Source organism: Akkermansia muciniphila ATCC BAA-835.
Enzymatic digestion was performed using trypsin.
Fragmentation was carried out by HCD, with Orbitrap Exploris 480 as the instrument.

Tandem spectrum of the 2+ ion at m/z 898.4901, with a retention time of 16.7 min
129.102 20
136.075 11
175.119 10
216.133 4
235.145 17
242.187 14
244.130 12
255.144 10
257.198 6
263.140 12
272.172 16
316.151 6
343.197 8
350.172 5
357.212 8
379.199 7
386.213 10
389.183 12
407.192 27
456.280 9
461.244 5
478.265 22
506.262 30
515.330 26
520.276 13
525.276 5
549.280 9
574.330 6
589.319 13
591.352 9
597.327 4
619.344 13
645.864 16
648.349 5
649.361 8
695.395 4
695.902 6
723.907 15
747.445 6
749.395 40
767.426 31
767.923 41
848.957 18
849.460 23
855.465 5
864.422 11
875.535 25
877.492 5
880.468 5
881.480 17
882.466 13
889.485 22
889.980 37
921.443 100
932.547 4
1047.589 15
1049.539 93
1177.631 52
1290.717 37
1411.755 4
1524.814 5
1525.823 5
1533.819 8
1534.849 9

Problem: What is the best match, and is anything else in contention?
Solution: VYSGVLKKGDTVYNPR, 99%

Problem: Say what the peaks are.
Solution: y1 (175.119), y2 (272.172), y3 (386.213), y4 (549.280), y5 (648.349), y6 (749.395), y7 (864.422), y8 (921.443), y9 (1049.539), y9^2 (525.276), y10 (1177.631), y10^2 (589.319), y11 (1290.717), y11^2 (645.864), y12^2 (695.395), y13^2 (723.907), y14 (1533.819), y14^2 (767.426), y15^2 (848.957), b2 (263.140), b3 (350.172), b4 (407.192), b5 (506.262), b6 (619.344), b7 (747.445), b8 (875.535), b9 (932.547), b10 (1047.589), b14 (1524.814), y2-NH3 (255.144), b4-H2O (389.183), a2 (235.145), a4 (379.199), a5 (478.265), a6 (591.352), parent-H2O^2 (889.485), parent-NH3^2 (889.980), internal-LK (242.187), internal-SGV (244.130), internal-KK (257.198), internal-DTV (316.151), internal-SGVL (357.212), imm. Y (136.075), y12^2+i (695.902), y14^2+i (767.923), y15^2+i (849.460), b14+i (1525.823)

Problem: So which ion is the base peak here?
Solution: At m/z 921.443: y8, corresponding to the last 8 residues (GDTVYNPR), charge 1+.

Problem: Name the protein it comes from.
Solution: Elongation factor G (fusA, B2UMU2), residues 353 to 368.

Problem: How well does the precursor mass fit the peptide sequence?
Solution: The calculated m/z equals 898.4887; accordingly, the error equals +1.6 ppm.